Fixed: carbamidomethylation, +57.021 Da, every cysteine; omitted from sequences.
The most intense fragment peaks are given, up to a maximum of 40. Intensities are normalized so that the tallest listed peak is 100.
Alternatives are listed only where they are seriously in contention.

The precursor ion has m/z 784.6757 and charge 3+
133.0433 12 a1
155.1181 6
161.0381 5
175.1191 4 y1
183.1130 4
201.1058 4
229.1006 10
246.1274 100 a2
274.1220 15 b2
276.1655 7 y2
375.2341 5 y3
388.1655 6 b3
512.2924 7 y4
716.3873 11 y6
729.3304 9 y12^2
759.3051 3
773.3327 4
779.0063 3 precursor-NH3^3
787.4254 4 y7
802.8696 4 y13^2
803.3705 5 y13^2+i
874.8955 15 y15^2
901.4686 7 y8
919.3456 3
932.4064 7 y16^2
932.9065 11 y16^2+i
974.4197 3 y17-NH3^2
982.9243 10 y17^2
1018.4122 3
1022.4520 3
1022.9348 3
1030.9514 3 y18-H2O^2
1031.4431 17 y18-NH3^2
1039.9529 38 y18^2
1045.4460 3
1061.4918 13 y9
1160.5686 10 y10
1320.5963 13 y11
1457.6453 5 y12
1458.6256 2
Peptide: CINTDGSFHCVCNAGFHVTR
Confidence in the match: 0.99
PTMs: only the fixed ones
Molecular formula: C97H146N32O31S3
Theoretical neutral mass: 2350.9994 Da
Precursor mass error: +2.5 ppm
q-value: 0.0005
Source protein: Fibrillin-1 (FBN1, P35555)
Taxon: Homo sapiens
Residues whose order the peaks leave open: C1-I2, G6-S7, G15-F16

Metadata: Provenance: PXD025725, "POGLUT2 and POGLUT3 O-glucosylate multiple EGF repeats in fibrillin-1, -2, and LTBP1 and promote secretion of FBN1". Origin (species): Homo sapiens. Sample details: strain: HEK293T; material: recombinant protein purified from conditioned medium; genotype: POGLUT2 and POGLUT3 double knockout; protein: FBN1 N-terminal fragment. Proteins were digested with trypsin. Peptides were fragmented with HCD and the spectra were recorded on Q Exactive.